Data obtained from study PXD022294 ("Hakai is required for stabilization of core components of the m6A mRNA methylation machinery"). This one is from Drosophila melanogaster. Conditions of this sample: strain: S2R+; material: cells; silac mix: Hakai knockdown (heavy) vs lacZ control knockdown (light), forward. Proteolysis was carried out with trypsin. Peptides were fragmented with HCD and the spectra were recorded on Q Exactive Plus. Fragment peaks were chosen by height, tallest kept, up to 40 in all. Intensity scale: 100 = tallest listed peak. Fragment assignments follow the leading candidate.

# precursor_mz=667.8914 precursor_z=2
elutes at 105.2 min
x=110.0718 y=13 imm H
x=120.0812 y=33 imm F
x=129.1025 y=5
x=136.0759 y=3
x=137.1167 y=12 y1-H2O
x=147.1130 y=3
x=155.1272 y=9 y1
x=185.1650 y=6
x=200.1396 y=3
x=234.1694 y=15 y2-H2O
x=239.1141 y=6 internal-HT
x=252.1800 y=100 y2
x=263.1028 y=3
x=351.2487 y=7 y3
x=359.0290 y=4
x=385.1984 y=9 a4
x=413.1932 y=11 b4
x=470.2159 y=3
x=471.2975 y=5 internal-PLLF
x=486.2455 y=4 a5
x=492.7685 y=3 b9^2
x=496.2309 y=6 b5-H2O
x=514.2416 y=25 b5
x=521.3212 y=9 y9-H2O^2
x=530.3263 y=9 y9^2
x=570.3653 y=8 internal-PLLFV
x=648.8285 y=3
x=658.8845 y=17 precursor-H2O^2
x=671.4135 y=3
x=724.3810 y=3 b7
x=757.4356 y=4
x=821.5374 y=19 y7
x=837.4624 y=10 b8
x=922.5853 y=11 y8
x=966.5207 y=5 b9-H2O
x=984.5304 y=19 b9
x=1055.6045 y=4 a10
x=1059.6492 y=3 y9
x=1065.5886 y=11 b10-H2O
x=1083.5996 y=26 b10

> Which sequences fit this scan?
AGFHTPLLFVPK[+8.0142]
Estimated confidence: confident, 99%

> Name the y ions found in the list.
y1, y2, y3, y7, y8 and y9.

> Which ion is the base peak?
m/z 252.1800 is y2: the last 2 residues (PK), charge 1+.

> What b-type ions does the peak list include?
b4, b5, b7, b8, b9 and b10.

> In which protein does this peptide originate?
Dipeptidase B, isoform A (Dip-B, Q9VFQ9), residues 98 to 109.